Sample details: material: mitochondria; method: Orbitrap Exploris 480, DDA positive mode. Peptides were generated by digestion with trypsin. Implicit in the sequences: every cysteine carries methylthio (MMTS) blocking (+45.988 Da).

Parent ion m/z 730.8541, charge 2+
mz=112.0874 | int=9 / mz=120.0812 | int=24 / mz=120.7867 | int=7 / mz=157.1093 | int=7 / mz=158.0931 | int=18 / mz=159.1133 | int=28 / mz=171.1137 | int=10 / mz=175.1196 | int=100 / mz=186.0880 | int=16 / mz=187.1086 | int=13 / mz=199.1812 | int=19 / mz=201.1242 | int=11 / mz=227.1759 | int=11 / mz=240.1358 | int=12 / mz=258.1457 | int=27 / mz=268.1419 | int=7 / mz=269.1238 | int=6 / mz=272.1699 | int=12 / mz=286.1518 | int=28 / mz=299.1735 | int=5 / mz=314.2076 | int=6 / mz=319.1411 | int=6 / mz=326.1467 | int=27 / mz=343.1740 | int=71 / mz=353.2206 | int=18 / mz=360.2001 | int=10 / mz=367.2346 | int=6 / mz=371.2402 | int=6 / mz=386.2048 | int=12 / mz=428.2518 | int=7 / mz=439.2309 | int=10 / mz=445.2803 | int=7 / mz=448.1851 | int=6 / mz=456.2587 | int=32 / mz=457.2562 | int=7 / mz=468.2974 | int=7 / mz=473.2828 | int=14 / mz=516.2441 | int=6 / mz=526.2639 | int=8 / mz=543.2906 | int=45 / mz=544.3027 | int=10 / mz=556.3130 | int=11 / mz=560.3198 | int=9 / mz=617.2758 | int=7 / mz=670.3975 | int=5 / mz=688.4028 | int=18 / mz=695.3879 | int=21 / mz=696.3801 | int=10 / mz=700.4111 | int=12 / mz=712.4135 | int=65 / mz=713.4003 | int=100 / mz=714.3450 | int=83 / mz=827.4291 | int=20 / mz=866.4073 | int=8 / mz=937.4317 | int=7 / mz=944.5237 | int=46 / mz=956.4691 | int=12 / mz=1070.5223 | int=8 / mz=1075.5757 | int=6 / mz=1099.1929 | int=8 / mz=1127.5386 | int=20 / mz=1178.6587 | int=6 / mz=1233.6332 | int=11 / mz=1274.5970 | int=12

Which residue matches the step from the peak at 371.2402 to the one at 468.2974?
The gap amounts to 97.0572; the matching residue is proline (P) at residue mass 97.0528.

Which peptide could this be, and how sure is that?
#1 SVFGNELPCPVPR, 0.99

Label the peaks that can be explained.
y1	175.1196
y2	272.1699
y3	371.2402
y4	468.2974
y6	714.3450
y7	827.4291
y8	956.4691
y9	1070.5223
y10	1127.5386
y11	1274.5970
b2	187.1086
y1-18	157.1093
y1-17	158.0931
a2	159.1133
int. FGN	319.1411
int. FGNE	448.1851
imm(R-17)	112.0874
imm(F)	120.0812